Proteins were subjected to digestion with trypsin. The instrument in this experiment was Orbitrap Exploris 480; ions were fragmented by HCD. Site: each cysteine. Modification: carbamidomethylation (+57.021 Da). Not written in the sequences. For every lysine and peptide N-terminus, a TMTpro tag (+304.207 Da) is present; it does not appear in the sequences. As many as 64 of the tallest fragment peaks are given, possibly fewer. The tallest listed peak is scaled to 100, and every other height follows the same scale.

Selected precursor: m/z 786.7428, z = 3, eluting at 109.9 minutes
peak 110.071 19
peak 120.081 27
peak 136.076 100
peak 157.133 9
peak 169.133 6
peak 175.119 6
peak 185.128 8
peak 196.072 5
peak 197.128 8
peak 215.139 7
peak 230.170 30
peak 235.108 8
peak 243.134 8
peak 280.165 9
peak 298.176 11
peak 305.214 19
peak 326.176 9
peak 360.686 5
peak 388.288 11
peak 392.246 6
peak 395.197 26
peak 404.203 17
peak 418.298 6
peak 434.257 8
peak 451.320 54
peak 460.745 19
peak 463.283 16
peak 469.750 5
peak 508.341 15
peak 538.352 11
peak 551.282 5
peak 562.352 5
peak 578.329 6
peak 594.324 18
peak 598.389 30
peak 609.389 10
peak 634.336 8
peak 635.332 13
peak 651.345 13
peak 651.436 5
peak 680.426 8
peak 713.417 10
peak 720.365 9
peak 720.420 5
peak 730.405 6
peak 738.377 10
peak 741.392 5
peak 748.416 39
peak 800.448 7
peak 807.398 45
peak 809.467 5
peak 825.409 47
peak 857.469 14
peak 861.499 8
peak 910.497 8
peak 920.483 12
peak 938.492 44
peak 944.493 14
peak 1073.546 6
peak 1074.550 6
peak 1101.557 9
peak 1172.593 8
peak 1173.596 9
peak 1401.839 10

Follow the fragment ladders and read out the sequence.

Precursor m/z = 786.7428, charge = 3+, neutral mass = 2357.207 Da.

y series, read from the C-terminus, beginning at water plus a proton (19.018):
y1 451.320: +432.302 = K(+304.21)
y2 598.389: +147.069 = F
y3 713.417: +115.028 = D
y4 800.448: +87.031 = S
y5 857.469: +57.021 = G
y6 944.493: +87.024 = S
y7 1073.546: +129.053 = E
End of the y ladder to MH+: 1284.67 = unidentified residues

b series read N-terminus first; origin at a proton (1.007):
b1 392.246: +391.239 = S with the terminal +304.21
b2 463.283: +71.037 = A
b3 594.324: +131.041 = M
b4 651.345: +57.021 = G
b5 738.377: +87.032 = S
b6 825.409: +87.032 = S
b7 938.492: +113.083 = L/I
b8 1101.557: +163.065 = Y
b9 1172.593: +71.036 = A

Joining the ladders at b 1172.593 and y 1073.546: 113.08 = L/I

The matched peptide reads SAMGSSLYALESGSDFK and has a calculated mass of 2357.207 Da. These steps cannot tell L from I.

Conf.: 99%
Interpreted peaks:
120.081  immonium F
136.076  immonium Y
157.133  AL-CO internal
185.128  AL internal
215.139  LE-CO internal
235.108  YA internal
243.134  LE internal
305.214  cleaved tag
392.246  b1+
451.320  y1+
463.283  b2+
594.324  b3+
598.389  y2+
651.345  b4+
713.417  y3+
720.365  b5-H2O+
738.377  b5+
800.448  y4+
807.398  b6-H2O+
825.409  b6+
857.469  y5+
910.497  a7+
920.483  b7-H2O+
938.492  b7+
944.493  y6+
1073.546  y7+
1074.550  y7+ isotope
1101.557  b8+
1172.593  b9+
1173.596  b9+ isotope